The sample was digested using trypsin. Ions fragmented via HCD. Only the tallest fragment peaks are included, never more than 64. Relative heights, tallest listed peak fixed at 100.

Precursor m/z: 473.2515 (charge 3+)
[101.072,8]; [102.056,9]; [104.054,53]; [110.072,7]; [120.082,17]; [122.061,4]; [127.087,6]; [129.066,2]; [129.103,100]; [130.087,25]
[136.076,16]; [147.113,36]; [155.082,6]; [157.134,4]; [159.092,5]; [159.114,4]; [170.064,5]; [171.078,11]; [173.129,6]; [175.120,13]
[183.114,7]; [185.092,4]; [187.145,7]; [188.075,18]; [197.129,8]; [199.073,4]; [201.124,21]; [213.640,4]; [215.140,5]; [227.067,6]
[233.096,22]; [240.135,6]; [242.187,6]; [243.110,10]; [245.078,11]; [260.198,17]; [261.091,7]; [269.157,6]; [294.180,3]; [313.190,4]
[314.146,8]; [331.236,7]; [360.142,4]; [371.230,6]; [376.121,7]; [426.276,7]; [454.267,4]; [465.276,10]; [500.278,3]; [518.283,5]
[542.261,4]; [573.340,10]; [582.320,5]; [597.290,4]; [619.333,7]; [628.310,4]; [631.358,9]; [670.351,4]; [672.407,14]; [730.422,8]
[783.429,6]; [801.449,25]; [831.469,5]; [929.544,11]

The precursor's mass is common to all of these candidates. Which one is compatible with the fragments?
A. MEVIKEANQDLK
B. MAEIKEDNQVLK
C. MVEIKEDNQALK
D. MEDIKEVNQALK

D, which is MEDIKEVNQALK. b and y ions matched: 3 for A, 2 for B, 4 for C and 10 for D.

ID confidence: high
Peak annotations:
ion	m/z
immonium Q	101.072
immonium E	102.056
immonium M	104.054
y(1)-H2O	129.103
y(1)-NH3	130.087
y(1)	147.113
a(2)	233.096
y(2)-H2O	242.187
y(2)	260.198
b(2)	261.091
int. QAL	313.190
int. NQA	314.146
y(3)	331.236
int. IKE	371.230
b(3)	376.121
y(8)^2	465.276
y(5)	573.340
y(6)	672.407
y(7)	801.449
y(8)	929.544